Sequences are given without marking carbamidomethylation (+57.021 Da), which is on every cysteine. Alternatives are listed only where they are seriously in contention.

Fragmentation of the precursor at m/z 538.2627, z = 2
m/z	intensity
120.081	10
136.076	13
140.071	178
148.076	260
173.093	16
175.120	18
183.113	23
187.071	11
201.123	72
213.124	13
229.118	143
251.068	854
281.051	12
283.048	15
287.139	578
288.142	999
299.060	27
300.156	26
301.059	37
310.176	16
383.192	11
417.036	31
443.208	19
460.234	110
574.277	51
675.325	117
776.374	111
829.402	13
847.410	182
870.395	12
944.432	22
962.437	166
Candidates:
1. IDATTNPGMR (high, 99%)
Mods: none | Calculated monoisotopic mass: 1074.5128 Da | Precursor error: -1.8 ppm | From protein: DNA, SC102 (AO090102000564, Q2UA33) | Location: 300-309 | Protein's organism: Aspergillus oryzae | Residues whose order the peaks leave open: P7-M9
Fragment annotation:
175.12,y(1)
201.12,a(2)
229.12,b(2)
300.16,b(3)
383.19,b(4)-H2O
443.21,y(4)-NH3
460.23,y(4)
574.28,y(5)
675.33,y(6)
776.37,y(7)
829.40,y(8)-H2O
847.41,y(8)
944.43,y(9)-H2O
962.44,y(9)

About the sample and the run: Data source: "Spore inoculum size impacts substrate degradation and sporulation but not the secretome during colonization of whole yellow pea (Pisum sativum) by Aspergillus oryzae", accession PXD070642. Species in the dataset: Lathyrus oleraceus and Aspergillus oryzae RIB40. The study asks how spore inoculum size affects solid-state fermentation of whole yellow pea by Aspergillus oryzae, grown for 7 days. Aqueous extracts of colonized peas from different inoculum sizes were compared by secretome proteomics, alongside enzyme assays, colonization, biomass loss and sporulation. Conditions of this sample: material: aqueous extract of colonized pea; time: 7 days; medium: whole yellow pea (solid-state fermentation). Enzymatic digestion was performed using trypsin. Analysis was carried out on Orbitrap Exploris 480.